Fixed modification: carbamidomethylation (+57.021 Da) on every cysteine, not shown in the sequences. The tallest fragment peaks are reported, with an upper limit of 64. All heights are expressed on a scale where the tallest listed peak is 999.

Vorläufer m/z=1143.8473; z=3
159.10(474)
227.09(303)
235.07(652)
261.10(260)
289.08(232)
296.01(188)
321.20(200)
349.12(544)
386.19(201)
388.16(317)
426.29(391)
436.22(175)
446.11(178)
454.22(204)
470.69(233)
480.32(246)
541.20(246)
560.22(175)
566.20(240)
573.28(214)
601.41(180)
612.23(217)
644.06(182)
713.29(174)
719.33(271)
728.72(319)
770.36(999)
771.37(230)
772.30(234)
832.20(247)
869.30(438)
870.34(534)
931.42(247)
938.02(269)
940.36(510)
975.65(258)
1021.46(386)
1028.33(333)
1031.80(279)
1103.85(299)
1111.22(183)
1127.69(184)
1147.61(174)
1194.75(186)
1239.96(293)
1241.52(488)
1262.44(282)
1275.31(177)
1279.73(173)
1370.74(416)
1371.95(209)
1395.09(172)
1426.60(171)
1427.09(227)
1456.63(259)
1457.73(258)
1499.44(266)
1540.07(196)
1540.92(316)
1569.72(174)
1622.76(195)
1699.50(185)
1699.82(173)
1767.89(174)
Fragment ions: {"770.36": "y7", "235.07": "b2", "349.12": "b3", "940.36": "y9", "1241.52": "y12", "869.30": "y8", "426.29": "y3", "1021.46": "y10-H2O", "728.72": "y15++", "1239.96": "y24++", "1456.63": "y15", "1457.73": "y15 isotope", "931.42": "b8-NH3", "541.20": "y4", "470.69": "y9++", "289.08": "y2", "771.37": "y7 isotope", "1427.09": "y27++", "612.23": "y5", "321.20": "a3", "1540.07": "y29++", "1194.75": "b22++", "446.11": "b4", "713.29": "y6", "1569.72": "y16", "1279.73": "b24++"}
Match: YANPEIM(ox)IMENGYGEELGASDSVAVGTADHNR isolated at M+3
P(correct): 0.85
Other contenders: YANPEIM(ox)IMEN(deam)GYGEELGASDSVAVGTADHNR isolated at M+2 (0.05); YANPEIMIM(ox)ENGYGEELGASDSVAVGTADHNR isolated at M+3 (0.05)
Modifications: oxidation on M7
Calculated mass: 3425.5140 Da
Share of listed intensity explained: 47%
Backbone bonds with an ion: 17 of 31
Order taken from the database: Y1-A2, I6-I8, M9-E16, G18-S20, D21-S22, N31-R32

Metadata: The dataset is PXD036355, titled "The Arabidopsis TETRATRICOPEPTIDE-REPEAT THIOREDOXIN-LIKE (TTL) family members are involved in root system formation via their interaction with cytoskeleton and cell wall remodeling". Sample organism: Arabidopsis thaliana. Sample conditions: material: seedlings (2-week-old); extract: anti-GFP immunoprecipitate. The proteins were cleaved with trypsin. Measured on Orbitrap Fusion. Expect fragment mass errors of up to 0.5 m/z.